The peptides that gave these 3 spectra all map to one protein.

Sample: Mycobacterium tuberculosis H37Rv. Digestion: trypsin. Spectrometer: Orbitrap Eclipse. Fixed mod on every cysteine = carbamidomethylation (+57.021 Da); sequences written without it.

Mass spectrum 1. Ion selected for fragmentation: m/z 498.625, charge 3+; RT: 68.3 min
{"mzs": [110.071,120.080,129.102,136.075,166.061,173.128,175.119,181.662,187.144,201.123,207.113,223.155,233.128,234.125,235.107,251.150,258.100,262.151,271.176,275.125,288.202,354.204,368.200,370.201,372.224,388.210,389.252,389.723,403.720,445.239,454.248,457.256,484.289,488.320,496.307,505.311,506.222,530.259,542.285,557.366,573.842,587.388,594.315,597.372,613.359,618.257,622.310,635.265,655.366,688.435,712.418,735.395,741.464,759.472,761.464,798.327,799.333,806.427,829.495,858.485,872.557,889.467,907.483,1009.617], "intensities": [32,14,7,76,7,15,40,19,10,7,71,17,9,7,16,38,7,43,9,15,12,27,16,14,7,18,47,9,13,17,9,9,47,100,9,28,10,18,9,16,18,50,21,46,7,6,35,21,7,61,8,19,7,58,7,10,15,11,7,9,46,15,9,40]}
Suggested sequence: AYLHHLATVVTIR
Match confidence: 0.99
Ions assigned:
- 110.07: imm(H)
- 136.08: imm(Y)
- 173.13: int TV-CO
- 175.12: y1
- 201.12: int TV
- 207.11: a2
- 223.16: int LH-CO
- 234.13: b4-H2O++
- 235.11: b2
- 251.15: int LH
- 271.18: y2-NH3
- 275.13: int HH
- 288.20: y2
- 368.20: b6++
- 372.22: y3-NH3
- 388.21: int LHH
- 389.25: y3
- 403.72: b7++
- 445.24: b8-H2O++
- 454.25: b8++
- 488.32: y4
- 496.31: y9-H2O++
- 505.31: y9++
- 573.84: y10++
- 587.39: y5
- 594.32: a5
- 622.31: b5
- 688.44: y6
- 735.40: b6
- 741.46: y7-H2O
- 759.47: y7
- 806.43: b7
- 872.56: y8
- 889.47: b8-H2O
- 907.48: b8
- 1009.62: y9

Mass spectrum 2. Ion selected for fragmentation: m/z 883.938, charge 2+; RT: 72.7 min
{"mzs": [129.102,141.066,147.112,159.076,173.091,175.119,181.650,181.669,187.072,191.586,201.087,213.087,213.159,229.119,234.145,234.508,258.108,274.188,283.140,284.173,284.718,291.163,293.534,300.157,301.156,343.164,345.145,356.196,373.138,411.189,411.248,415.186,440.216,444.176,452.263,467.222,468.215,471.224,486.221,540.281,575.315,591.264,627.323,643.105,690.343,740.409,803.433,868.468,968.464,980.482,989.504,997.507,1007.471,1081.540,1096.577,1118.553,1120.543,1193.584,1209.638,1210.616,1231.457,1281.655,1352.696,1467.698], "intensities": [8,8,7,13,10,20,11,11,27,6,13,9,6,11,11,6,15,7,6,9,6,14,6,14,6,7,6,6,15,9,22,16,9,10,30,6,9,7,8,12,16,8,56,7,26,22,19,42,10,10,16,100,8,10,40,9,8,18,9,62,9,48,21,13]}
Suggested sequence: GEIDAANVEQISEHVR
Match confidence: 0.99
Ions assigned:
- 159.08: a2
- 175.12: y1
- 187.07: b2
- 229.12: int ID
- 258.11: int EQ
- 274.19: y2
- 300.16: b3
- 343.16: int NVE
- 356.20: int AANV
- 411.25: y3
- 415.19: b4
- 468.22: b5-H2O
- 471.22: int NVEQ
- 486.22: b5
- 627.32: y5
- 740.41: y6
- 868.47: y7
- 980.48: y8-NH3
- 997.51: y8
- 1096.58: y9
- 1193.58: y10-NH3
- 1210.62: y10
- 1281.66: y11
- 1352.70: y12
Probable co-eluting peptide: AEAGATM[Oxidation]EWIDGNIGSK [z=2] - y1 147.11, b2 201.09, y2 234.15, y6 575.32, y7 690.34, y8 803.43, y9 989.50, y10 1118.55

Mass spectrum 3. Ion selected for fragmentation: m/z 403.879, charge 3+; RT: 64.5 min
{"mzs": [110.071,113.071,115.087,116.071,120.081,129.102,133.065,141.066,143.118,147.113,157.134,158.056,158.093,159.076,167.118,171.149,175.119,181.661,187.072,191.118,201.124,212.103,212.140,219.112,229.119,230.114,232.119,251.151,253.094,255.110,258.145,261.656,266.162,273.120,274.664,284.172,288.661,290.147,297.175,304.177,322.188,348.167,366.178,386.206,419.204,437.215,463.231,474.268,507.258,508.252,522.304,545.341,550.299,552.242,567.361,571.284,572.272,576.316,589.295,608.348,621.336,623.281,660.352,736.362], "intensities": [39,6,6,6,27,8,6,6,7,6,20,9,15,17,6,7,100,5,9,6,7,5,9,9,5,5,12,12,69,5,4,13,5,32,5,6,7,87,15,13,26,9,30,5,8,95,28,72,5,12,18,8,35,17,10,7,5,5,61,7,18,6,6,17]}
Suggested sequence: ALHDLADAIDR
Match confidence: 0.99
Ions assigned:
- 110.07: imm(H)
- 157.13: a2
- 158.09: y1-NH3
- 159.08: int AD-CO
- 167.12: b2-H2O
- 175.12: y1
- 187.07: int AD
- 201.12: int DL-CO
- 219.11: b4++
- 229.12: int DL
- 251.15: int LH
- 253.09: int HD
- 273.12: y2-NH3
- 290.15: y2
- 304.18: b3-H2O
- 322.19: b3
- 366.18: int LHD
- 386.21: y3-NH3
- 419.20: b4-H2O
- 437.22: b4
- 474.27: y4
- 522.30: a5
- 550.30: b5
- 571.28: y5-H2O
- 572.27: y5-NH3
- 589.30: y5
- 621.34: b6
- 736.36: b7

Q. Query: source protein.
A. Osmosensory protein A (OprA, O33361).

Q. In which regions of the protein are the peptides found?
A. AYLHHLATVVTIR (32-44), GEIDAANVEQISEHVR (45-60), ALHDLADAIDR (135-145).

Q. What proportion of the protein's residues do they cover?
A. The protein has 158 residues and they cover 40 of them (25%).